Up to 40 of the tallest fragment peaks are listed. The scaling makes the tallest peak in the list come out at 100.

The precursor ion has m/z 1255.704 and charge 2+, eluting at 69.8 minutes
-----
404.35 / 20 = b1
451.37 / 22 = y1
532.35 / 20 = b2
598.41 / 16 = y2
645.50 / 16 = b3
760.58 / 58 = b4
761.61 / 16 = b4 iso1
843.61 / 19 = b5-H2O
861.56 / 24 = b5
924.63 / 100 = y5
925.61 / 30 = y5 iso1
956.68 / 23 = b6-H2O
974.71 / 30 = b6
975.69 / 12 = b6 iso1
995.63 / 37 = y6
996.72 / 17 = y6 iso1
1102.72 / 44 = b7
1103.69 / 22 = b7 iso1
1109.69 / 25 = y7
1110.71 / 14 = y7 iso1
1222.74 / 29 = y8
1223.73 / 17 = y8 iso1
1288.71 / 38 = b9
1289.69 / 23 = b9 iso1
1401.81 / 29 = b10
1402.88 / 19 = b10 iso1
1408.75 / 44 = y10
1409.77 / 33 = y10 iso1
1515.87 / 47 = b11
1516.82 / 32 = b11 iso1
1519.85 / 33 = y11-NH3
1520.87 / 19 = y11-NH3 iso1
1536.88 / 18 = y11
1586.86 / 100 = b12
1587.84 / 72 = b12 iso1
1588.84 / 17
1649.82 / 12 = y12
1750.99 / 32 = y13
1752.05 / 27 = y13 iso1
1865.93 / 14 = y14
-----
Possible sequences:
1. [iTRAQ8plex]-VQLDTIQGELNAPTQFK[iTRAQ8plex]: 0.99
Elemental formula: C98[13C]14H184N28[15N]2O34 | Calculated mass: 2509.4002 Da | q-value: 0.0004 | Source protein: Nuclear pore complex protein Nup54 (Nup54, P70582) | Precursor neutral mass: 2509.393 Da

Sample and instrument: The sample derives from Rattus rattus. Conditions of this sample: material: INS-1E insulinoma cells; strain: INS-1E. The protease used was trypsin. These are CID spectra acquired on LTQ Orbitrap Velos. Fragment masses are of low resolution, good to about 0.5 m/z.